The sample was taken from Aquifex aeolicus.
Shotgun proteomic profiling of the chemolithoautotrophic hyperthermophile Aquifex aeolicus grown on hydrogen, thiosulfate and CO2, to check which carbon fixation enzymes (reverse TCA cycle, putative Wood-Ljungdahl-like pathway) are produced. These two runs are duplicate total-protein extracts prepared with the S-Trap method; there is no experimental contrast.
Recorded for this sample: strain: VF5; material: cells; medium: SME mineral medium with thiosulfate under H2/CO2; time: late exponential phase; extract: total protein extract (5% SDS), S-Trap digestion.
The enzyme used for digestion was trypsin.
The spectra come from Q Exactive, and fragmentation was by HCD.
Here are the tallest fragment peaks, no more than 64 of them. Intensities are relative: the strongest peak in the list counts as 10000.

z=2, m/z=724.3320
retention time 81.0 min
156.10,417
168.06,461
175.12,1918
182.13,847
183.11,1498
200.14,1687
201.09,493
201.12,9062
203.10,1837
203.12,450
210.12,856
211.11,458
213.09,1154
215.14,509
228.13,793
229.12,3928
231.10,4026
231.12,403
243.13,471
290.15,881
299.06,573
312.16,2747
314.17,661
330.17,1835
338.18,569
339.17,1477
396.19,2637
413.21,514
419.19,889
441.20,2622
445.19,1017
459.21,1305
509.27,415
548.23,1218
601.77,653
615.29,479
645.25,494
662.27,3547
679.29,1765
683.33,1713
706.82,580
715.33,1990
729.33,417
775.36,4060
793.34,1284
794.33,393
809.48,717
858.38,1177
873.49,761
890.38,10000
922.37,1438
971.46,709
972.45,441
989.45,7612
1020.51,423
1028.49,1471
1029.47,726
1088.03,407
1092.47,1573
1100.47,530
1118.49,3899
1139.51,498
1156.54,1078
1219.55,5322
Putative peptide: DITEVDINEEDR
Probability correct: 0.99
Modifications: none | Elemental formula: C58H94N16O27 | Calculated mass: 1446.6474 Da | Precursor mass error: +1.4 ppm | Share of listed intensity explained: 70% | Bond coverage: 10 of 11 | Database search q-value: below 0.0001 | Residues the ladder does not order: D1-I2
Fragment assignments:
156.10,417 (unassigned)
168.06,461 (unassigned)
175.12,1918 (y1)
182.13,847 (unassigned)
183.11,1498 (unassigned)
200.14,1687 (unassigned)
201.09,493 (unassigned)
201.12,9062 (a2)
203.10,1837 (internal TE-CO)
203.12,450 (unassigned)
210.12,856 (unassigned)
211.11,458 (b2-H2O)
213.09,1154 (internal TE-H2O)
215.14,509 (internal IT)
228.13,793 (unassigned)
229.12,3928 (b2)
231.10,4026 (internal TE)
231.12,403 (unassigned)
243.13,471 (unassigned)
290.15,881 (y2)
299.06,573 (unassigned)
312.16,2747 (b3-H2O)
314.17,661 (unassigned)
330.17,1835 (b3)
338.18,569 (unassigned)
339.17,1477 (unassigned)
396.19,2637 (unassigned)
413.21,514 (unassigned)
419.19,889 (y3)
441.20,2622 (b4-H2O)
445.19,1017 (internal TEVD)
459.21,1305 (b4)
509.27,415 (unassigned)
548.23,1218 (y4)
601.77,653 (y10-NH3++)
615.29,479 (unassigned)
645.25,494 (y5-NH3)
662.27,3547 (y5)
679.29,1765 (unassigned)
683.33,1713 (unassigned)
706.82,580 (unassigned)
715.33,1990 (precursor-H2O++)
729.33,417 (unassigned)
775.36,4060 (y6)
793.34,1284 (unassigned)
794.33,393 (unassigned)
809.48,717 (unassigned)
858.38,1177 (unassigned)
873.49,761 (unassigned)
890.38,10000 (y7)
922.37,1438 (unassigned)
971.46,709 (unassigned)
972.45,441 (unassigned)
989.45,7612 (y8)
1020.51,423 (unassigned)
1028.49,1471 (unassigned)
1029.47,726 (b9)
1088.03,407 (unassigned)
1092.47,1573 (unassigned)
1100.47,530 (y9-H2O)
1118.49,3899 (y9)
1139.51,498 (unassigned)
1156.54,1078 (unassigned)
1219.55,5322 (y10)
Probably mixed in: QVQGLENPM(ox)EMR, 2+, precursor 724.34. Ions: 228.13 b2, 679.29 y5, 793.34 y6, 922.37 y7, 1092.47 y9